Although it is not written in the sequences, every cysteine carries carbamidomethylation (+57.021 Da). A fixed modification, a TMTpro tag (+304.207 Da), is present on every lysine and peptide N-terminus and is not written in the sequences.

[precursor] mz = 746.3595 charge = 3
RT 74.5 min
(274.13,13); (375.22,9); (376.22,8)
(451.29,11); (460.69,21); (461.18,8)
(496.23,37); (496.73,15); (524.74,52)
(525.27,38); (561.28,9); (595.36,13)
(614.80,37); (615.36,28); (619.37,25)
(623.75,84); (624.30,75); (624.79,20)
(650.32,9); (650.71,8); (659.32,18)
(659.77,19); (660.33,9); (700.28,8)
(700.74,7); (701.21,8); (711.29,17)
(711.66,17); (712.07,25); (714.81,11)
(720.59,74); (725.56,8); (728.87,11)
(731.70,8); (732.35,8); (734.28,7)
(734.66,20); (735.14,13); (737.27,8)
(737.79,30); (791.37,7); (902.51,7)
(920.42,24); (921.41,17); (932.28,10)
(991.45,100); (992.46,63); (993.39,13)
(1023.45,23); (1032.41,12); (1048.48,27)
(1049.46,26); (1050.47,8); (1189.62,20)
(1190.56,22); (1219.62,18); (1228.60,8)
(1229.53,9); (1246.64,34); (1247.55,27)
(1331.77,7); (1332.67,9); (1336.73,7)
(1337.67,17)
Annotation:
mz,ion
274.13,y2 +VR
375.22,y3 +T
561.28,y4 +W
791.37,y6 +TE
1048.48,y8 +PC
524.74,y8(2+)
1246.64,y10 +PT
623.75,y10(2+)
659.77,y11(2+) +A
619.37,b3 +ADQ
920.42,b5 +WD
991.45,b6 +A
496.23,b6(2+)
1189.62,b8 +PT
595.36,b8(2+)
932.28,b13(2+)
1032.41,b15(2+) +TV
1228.60,y10-H2O
1229.53,y10-NH3
614.80,y10-H2O(2+)
650.32,y11-H2O(2+)
902.51,b5-H2O
714.81,b10-H2O(2+)
921.41,b5 13C
992.46,b6 13C
1247.55,y10 13C
Best candidate: ADQWDAPTPCTEWTVR (confident, 99%)
Formula: C92[13C]7H146N24[15N]2O31S
Calculated monoisotopic mass: 2236.0544 Da
Mass error: +1.0 ppm
Matched intensity: 50%
Bond coverage: 9 of 15
Protein: Mycothiol-dependent maleylpyruvate isomerase metal-binding domain-containing protein (KY5_6860, A0A291QJY3)
Organism: Streptomyces formicae

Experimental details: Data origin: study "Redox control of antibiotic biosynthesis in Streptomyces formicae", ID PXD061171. Sample: Streptomyces formicae. Enzymatic digestion was performed using trypsin. Setup: Orbitrap Eclipse, CID. Fragments were measured at unit resolution, so match them within 0.5 m/z.